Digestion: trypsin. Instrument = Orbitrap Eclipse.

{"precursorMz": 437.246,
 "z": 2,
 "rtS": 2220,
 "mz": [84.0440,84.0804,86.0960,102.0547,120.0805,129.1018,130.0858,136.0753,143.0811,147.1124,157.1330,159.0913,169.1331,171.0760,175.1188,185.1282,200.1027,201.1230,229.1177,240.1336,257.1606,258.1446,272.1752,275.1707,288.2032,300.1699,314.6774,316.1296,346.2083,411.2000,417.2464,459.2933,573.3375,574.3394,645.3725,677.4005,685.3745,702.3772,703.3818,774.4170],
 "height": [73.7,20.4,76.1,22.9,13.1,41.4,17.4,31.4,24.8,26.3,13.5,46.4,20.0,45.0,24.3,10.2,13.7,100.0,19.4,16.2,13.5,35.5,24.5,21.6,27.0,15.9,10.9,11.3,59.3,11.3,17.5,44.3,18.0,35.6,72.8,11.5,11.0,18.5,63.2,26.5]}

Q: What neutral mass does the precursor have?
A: 872.477 Da, where the mass equals 2 times (m/z − 1.00728).

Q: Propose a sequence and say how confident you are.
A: VEWLAQK
Estimated confidence: near certain, 99%

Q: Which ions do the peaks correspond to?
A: 147.1124 is y1 | 275.1707 is y2 | 346.2083 is y3 | 459.2933 is y4 | 645.3725 is y5 | 774.4170 is y6 | 229.1177 is b2 | 129.1018 is y1-H2O | 130.0858 is y1-NH3 | 257.1606 is y2-H2O | 258.1446 is y2-NH3 | 314.6774 is y5-NH3++ | 201.1230 is a2 | 157.1330 is internal LA-CO | 185.1282 is internal LA | 200.1027 is internal AQ | 272.1752 is internal WL-CO | 300.1699 is internal WL | 316.1296 is internal EW | 84.0440 is immonium E-H2O | 84.0804 is immonium K-NH3 | 86.0960 is immonium L/I | 102.0547 is immonium E | 159.0913 is immonium W

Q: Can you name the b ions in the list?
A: b2.

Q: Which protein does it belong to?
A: RNA helicase (TGME49_256770, A0A125YSV6), residues 274 to 280.

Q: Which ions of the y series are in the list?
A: y1, y2, y3, y4, y5 and y6.

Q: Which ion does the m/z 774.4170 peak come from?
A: Peak m/z 774.4170 -> y6: the last 6 residues (EWLAQK), charge 1+.